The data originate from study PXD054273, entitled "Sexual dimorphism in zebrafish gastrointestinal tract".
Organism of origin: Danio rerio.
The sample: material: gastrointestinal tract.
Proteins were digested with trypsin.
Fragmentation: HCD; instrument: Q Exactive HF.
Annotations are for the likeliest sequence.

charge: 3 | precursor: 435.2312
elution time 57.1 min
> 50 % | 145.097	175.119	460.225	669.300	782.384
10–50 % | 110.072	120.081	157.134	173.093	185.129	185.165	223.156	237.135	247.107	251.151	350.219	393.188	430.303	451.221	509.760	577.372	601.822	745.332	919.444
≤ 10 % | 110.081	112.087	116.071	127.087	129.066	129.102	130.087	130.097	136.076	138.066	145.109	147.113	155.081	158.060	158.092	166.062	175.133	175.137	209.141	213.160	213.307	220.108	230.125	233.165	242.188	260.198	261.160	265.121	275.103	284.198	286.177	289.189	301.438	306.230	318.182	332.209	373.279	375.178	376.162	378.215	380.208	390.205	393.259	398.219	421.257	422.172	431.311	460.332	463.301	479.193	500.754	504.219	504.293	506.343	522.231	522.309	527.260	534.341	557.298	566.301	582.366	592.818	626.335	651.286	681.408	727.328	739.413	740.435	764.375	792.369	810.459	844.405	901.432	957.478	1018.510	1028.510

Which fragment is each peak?
110.072 is imm H; 112.087 is imm R-NH3; 120.081 is imm F; 145.097 is a2; 155.081 is b2-H2O; 157.134 is int. AI-CO; 158.092 is y1-NH3; 173.093 is b2; 175.119 is y1; 185.129 is int. AI; 185.165 is int. IV-CO; 209.141 is int. VH-CO; 213.160 is int. IV; 223.156 is int. HL-CO; 233.165 is int. LF-CO; 237.135 is int. VH; 251.151 is int. HL; 261.160 is int. LF; 284.198 is int. AIV; 286.177 is b3; 350.219 is int. IVH; 375.178 is y2-H2O; 376.162 is y2-NH3; 390.205 is int. LFE; 393.188 is y2; 398.219 is int. HLF; 421.257 is int. AIVH; 451.221 is y6-H2O^2; 460.225 is y6^2; 463.301 is int. IVHL; 500.754 is y7-H2O^2; 504.219 is y3-H2O; 504.293 is b5-H2O; 509.760 is y7^2; 522.231 is y3; 522.309 is b5; 527.260 is int. HLFE; 557.298 is y8-H2O^2; 566.301 is y8^2; 592.818 is y9-H2O^2; 601.822 is y9^2; 651.286 is y4-H2O; 669.300 is y4; 764.375 is y5-H2O; 782.384 is y5; 901.432 is y6-H2O; 919.444 is y6; 1018.510 is y7

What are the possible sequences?
  TAIVHLFEW(diox)R: fairly confident

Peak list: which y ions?
y1, y2, y3, y4, y5, y6, y7, y8 and y9.

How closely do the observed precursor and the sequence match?
Compared with the calculated m/z (435.2313), the error amounts to -0.2 ppm.

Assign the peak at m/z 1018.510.
The peak at m/z 1018.510 belongs to y7, i.e. the last 7 residues (VHLFEWR), charge 1+.

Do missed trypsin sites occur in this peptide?
No, none.